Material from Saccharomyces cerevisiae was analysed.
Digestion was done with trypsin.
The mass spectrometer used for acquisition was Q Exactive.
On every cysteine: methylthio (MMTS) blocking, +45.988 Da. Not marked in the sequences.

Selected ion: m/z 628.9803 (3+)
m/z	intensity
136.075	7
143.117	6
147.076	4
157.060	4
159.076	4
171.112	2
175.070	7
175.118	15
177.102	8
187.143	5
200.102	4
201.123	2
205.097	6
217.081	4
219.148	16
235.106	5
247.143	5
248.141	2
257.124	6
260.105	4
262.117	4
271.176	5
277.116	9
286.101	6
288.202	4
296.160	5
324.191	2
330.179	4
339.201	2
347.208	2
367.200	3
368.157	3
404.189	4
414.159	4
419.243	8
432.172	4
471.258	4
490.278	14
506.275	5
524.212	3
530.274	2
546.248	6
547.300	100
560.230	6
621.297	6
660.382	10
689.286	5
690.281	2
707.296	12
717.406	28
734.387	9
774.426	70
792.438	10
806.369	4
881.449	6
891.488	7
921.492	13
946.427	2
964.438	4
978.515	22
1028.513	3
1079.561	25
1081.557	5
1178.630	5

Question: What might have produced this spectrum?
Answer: SSEGAQFVTGFGGIGAMLR, firm, 99%

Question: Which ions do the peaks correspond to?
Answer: y1 = 175.118 | y2 = 288.202 | y3 = 419.243 | y4 = 490.278 | y5 = 547.300 | y6 = 660.382 | y7 = 717.406 | y8 = 774.426 | y9 = 921.492 | y10 = 978.515 | y11 = 1079.561 | y12 = 1178.630 | b2 = 175.070 | b5 = 432.172 | b6 = 560.230 | b7 = 707.296 | b8 = 806.369 | b10 = 964.438 | y2-NH3 = 271.176 | y5-NH3 = 530.274 | b2-H2O = 157.060 | b3-H2O = 286.101 | b5-H2O = 414.159 | b7-H2O = 689.286 | b10-H2O = 946.427 | a2 = 147.076 | internal GI-CO = 143.117 | internal TG = 159.076 | internal GI = 171.112 | internal GF-CO = 177.102 | internal AQ = 200.102 | internal VT = 201.123 | internal GF = 205.097 | internal SE = 217.081 | internal FV-CO = 219.148 | internal FV = 247.143 | internal GAQ = 257.124 | internal GAM = 260.105 | internal GFG = 262.117 | internal GAQF = 404.189

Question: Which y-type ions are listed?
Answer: y1, y2, y3, y4, y5, y6, y7, y8, y9, y10, y11 and y12.

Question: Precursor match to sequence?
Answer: The calculated m/z equals 628.9806; accordingly, the error equals -0.5 ppm.